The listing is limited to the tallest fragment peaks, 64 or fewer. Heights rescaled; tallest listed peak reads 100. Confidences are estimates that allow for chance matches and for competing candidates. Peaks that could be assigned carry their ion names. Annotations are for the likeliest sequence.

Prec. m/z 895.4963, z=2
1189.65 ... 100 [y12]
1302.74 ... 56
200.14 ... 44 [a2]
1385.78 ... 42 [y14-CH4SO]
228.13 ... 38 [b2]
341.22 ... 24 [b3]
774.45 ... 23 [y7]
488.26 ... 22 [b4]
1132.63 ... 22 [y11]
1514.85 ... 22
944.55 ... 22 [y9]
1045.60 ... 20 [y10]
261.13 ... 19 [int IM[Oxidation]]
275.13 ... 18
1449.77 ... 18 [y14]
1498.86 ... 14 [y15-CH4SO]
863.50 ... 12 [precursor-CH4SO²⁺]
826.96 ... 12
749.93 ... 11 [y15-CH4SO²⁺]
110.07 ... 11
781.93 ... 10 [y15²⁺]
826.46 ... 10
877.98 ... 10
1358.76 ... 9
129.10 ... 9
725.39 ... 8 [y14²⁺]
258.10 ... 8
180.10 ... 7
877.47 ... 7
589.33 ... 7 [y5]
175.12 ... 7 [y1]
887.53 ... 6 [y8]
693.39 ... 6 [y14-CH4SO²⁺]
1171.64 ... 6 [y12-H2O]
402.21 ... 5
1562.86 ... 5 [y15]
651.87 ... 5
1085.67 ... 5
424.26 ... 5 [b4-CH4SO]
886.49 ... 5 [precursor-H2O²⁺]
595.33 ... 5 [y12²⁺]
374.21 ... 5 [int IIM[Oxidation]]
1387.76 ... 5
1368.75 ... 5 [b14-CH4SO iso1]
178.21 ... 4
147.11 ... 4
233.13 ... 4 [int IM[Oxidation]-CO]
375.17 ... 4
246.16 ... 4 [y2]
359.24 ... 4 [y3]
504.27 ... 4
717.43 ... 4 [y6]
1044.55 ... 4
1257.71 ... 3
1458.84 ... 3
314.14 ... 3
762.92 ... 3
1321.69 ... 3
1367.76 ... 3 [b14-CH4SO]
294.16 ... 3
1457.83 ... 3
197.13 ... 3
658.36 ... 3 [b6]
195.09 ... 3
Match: NIIM[Oxidation]IGSTGIGKTEIAR
Est. probability: 99%
Competing matches: none found
Chemical formula: C76H136N22O25S | Calculated mass: 1788.9768 Da | Precursor error: +0.7 ppm | Cleavages seen: 14 of 16

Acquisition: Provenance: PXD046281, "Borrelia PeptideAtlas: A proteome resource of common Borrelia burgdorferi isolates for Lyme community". Taxon: Borreliella burgdorferi. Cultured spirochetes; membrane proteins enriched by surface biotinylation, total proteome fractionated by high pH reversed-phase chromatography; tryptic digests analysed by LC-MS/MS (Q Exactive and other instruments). Conditions of this sample: run type: fraction series; strain: B31-5A4; extract: total proteome, high pH reversed-phase fractionation; fraction: fraction 10.